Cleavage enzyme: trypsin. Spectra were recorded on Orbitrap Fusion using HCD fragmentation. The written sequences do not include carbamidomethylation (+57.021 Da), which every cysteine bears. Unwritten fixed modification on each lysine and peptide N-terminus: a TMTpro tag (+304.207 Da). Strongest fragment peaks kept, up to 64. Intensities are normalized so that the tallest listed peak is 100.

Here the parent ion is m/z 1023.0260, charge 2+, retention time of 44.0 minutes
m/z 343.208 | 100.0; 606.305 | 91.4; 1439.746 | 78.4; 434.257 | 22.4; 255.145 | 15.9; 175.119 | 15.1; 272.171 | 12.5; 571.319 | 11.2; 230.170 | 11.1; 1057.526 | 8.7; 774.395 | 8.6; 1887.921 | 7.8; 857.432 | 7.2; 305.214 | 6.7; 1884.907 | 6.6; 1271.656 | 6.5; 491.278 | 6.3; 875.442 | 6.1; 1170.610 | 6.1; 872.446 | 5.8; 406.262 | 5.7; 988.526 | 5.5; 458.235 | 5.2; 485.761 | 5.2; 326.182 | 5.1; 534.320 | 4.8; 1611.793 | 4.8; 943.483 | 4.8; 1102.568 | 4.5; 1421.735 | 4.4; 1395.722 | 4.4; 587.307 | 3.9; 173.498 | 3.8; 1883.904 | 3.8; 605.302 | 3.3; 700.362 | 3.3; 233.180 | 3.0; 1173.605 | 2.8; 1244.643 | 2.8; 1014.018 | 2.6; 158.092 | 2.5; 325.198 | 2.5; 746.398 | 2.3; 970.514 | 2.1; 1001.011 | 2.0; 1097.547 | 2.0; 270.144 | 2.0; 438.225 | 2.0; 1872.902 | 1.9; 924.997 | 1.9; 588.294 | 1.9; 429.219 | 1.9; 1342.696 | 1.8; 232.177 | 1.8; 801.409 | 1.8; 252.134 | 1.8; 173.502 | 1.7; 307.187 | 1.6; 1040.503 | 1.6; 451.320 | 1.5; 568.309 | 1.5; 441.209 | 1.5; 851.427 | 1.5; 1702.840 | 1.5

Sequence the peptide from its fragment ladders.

The precursor ion at m/z 1023.0260 carries charge 2+, so its neutral mass is 2044.037 Da.

For the y series, read from the C-terminus and start from water plus a proton (19.018):
y1 175.119: +156.101 = R
y2 272.171: +97.052 = P
y3 343.208: +71.037 = A
y4 458.235: +115.027 = D
y5 571.319: +113.084 = L/I
y6 700.362: +129.043 = E
y7 801.409: +101.047 = T
y8 872.446: +71.037 = A
y9 943.483: +71.037 = A
y10 1057.526: +114.043 = N
y11 1170.610: +113.084 = L/I
y12 1271.656: +101.046 = T
y13 1342.696: +71.040 = A
y14 1439.746: +97.050 = P
y16 1611.793: +172.047 = maybe D + G; order not shown
The whole peptide (MH+) lies 433.25 above the last y ion, matching E with the terminal +304.21

b ions in order from the N-terminus, measured from a proton (1.007):
b1 434.257: +433.250 = E with the terminal +304.21
b2 491.278: +57.021 = G
b3 606.305: +115.027 = D
b5 774.395: +168.090 = maybe A + P; order not shown
b6 875.442: +101.047 = T
b7 988.526: +113.084 = L/I
b8 1102.568: +114.042 = N
b9 1173.605: +71.037 = A
b10 1244.643: +71.038 = A
b(n) 1702.840: +458.197 = a gap, left open
From the last b ion to the whole peptide (MH+, less water): 324.19 = a gap, left open

EGDPATINAATEIDAPR matches; calculated mass 2044.040 Da. These steps cannot tell L from I.

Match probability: 99%
Annotation: 158.092 -> y1-NH3+ | 175.119 -> y1+ | 252.134 -> internal-PAT-H2O | 255.145 -> y2-NH3+ | 270.144 -> internal-PAT | 272.171 -> y2+ | 305.214 -> whole tag | 325.198 -> y3-H2O+ | 326.182 -> y3-NH3+ | 343.208 -> y3+ | 406.262 -> a1+ | 434.257 -> b1+ | 441.209 -> y4-NH3+ | 458.235 -> y4+ | 491.278 -> b2+ | 568.309 -> internal-PATINA | 571.319 -> y5+ | 588.294 -> b3-H2O+ | 606.305 -> b3+ | 700.362 -> y6+ | 746.398 -> a5+ | 774.395 -> b5+ | 801.409 -> y7+ | 857.432 -> b6-H2O+ | 872.446 -> y8+ | 875.442 -> b6+ | 943.483 -> y9+ | 970.514 -> b7-H2O+ | 988.526 -> b7+ | 1014.018 -> precursor-H2O++ | 1040.503 -> y10-NH3+ | 1057.526 -> y10+ | 1102.568 -> b8+ | 1170.610 -> y11+ | 1173.605 -> b9+ | 1244.643 -> b10+ | 1271.656 -> y12+ | 1342.696 -> y13+ | 1421.735 -> y14-H2O+ | 1439.746 -> y14+ | 1611.793 -> y16+ | 1702.840 -> b14+